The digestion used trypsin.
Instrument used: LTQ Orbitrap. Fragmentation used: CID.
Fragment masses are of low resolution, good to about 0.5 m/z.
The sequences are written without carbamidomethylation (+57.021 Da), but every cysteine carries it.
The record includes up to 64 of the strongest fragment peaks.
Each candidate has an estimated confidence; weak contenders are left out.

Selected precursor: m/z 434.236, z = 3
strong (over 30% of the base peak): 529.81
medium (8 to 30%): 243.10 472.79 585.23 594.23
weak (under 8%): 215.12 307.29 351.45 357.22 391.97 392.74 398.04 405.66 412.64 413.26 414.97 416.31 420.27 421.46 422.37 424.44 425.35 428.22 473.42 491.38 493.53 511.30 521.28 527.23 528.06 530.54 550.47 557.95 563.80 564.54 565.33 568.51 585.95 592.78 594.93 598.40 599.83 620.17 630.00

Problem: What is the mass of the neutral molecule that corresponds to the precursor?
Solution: Take the m/z, subtract 1.00728, multiply what remains by 3, and you get 1299.686 Da.

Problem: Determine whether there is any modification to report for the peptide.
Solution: No, none.

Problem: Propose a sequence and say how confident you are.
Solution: LENPKVEALCK
Assignment confidence: confident, 99%
Next best: nothing close

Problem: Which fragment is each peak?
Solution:
- 491.38: y4
- 620.17: y5
- 424.44: y7 2+
- 472.79: y8 2+
- 529.81: y9 2+
- 594.23: y10 2+
- 243.10: b2
- 405.66: b7 2+
- 585.23: y10-H2O 2+
- 215.12: a2

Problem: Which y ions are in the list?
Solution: y4, y5, y7, y8, y9 and y10.